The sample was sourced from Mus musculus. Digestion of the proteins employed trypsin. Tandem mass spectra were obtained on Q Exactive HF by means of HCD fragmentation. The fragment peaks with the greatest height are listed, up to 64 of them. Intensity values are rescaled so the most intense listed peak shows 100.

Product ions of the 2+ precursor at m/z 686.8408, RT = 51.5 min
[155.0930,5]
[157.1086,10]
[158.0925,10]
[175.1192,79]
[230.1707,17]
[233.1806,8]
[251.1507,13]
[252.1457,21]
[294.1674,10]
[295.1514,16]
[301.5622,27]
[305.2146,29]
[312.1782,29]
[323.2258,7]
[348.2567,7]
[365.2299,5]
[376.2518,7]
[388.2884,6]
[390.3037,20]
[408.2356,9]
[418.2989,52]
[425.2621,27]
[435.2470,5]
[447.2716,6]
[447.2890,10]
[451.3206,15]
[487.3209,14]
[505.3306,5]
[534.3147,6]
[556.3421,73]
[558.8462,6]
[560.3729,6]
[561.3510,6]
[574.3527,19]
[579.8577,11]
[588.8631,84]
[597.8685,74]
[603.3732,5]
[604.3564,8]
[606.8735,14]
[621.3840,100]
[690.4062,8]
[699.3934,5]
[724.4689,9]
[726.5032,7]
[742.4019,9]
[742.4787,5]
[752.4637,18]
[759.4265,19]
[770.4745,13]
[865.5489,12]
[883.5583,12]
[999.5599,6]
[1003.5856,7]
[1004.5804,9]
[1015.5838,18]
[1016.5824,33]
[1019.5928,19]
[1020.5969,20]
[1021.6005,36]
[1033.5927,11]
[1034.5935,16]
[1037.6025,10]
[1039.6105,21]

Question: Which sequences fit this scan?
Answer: [TMTpro]-LS[Phospho]S[Phospho]PVLHR, high

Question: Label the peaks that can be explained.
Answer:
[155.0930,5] unassigned
[157.1086,10] y1-H2O
[158.0925,10] y1-NH3
[175.1192,79] y1
[230.1707,17] unassigned
[233.1806,8] unassigned
[251.1507,13] unassigned
[252.1457,21] unassigned
[294.1674,10] y2-H2O
[295.1514,16] y2-NH3
[301.5622,27] unassigned
[305.2146,29] intact tag
[312.1782,29] y2
[323.2258,7] unassigned
[348.2567,7] unassigned
[365.2299,5] unassigned
[376.2518,7] unassigned
[388.2884,6] unassigned
[390.3037,20] a1
[408.2356,9] y3-NH3
[418.2989,52] b1
[425.2621,27] y3
[435.2470,5] unassigned
[447.2716,6] internal PVLH
[447.2890,10] unassigned
[451.3206,15] unassigned
[487.3209,14] b2-H3PO4
[505.3306,5] unassigned
[534.3147,6] unassigned
[556.3421,73] unassigned
[558.8462,6] unassigned
[560.3729,6] unassigned
[561.3510,6] unassigned
[574.3527,19] unassigned
[579.8577,11] unassigned
[588.8631,84] unassigned
[597.8685,74] unassigned
[603.3732,5] unassigned
[604.3564,8] y5-NH3
[606.8735,14] unassigned
[621.3840,100] y5
[690.4062,8] y6-H3PO4
[699.3934,5] unassigned
[724.4689,9] unassigned
[726.5032,7] unassigned
[742.4019,9] unassigned
[742.4787,5] unassigned
[752.4637,18] unassigned
[759.4265,19] unassigned
[770.4745,13] unassigned
[865.5489,12] unassigned
[883.5583,12] unassigned
[999.5599,6] unassigned
[1003.5856,7] unassigned
[1004.5804,9] unassigned
[1015.5838,18] unassigned
[1016.5824,33] unassigned
[1019.5928,19] unassigned
[1020.5969,20] unassigned
[1021.6005,36] unassigned
[1033.5927,11] unassigned
[1034.5935,16] unassigned
[1037.6025,10] unassigned
[1039.6105,21] unassigned

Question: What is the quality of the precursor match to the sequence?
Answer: A theoretical m/z of 686.8392 puts the error at +2.4 ppm.

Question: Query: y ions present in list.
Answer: y1, y2, y3 and y5.

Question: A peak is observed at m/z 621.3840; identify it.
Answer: m/z 621.3840 is identified as y5, representing the last 5 residues (PVLHR), charge 1+.

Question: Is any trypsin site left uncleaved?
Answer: Missed sites: 0.